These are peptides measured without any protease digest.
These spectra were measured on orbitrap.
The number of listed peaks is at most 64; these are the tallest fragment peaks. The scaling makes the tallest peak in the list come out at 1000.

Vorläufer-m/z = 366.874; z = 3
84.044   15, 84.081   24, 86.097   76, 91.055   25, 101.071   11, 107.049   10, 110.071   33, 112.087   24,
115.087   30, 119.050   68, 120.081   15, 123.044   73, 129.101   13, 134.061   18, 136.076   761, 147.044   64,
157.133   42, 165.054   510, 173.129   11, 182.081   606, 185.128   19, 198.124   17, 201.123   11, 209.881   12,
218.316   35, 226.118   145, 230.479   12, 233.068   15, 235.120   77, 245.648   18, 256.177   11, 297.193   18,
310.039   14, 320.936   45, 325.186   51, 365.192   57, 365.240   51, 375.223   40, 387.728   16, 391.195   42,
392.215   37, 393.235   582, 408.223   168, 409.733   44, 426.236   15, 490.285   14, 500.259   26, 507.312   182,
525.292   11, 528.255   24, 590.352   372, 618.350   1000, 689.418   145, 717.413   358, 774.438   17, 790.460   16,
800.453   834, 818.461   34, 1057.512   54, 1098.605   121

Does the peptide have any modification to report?
No modification to report.

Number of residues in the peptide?
Residues: 9.

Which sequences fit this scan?
RVHPQVTVY [0.99]

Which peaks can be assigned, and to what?
m/z 84.044: immonium Q-NH3
m/z 101.071: immonium Q
m/z 110.071: immonium H
m/z 112.087: immonium R-NH3
m/z 120.081: b2-NH3 2+
m/z 136.076: immonium Y
m/z 173.129: internal VT-CO
m/z 182.081: y1
m/z 198.124: internal PQ-CO
m/z 201.123: internal VT
m/z 226.118: internal PQ
m/z 235.120: internal HP
m/z 245.648: b4 2+
m/z 256.177: b2
m/z 325.186: internal PQV
m/z 365.240: a3
m/z 375.223: b3-H2O
m/z 393.235: b3
m/z 409.733: b7 2+
m/z 426.236: internal PQVT
m/z 490.285: b4
m/z 590.352: a5
m/z 618.350: b5
m/z 689.418: a6
m/z 717.413: b6
m/z 800.453: b7-H2O
m/z 818.461: b7
m/z 1098.605: precursor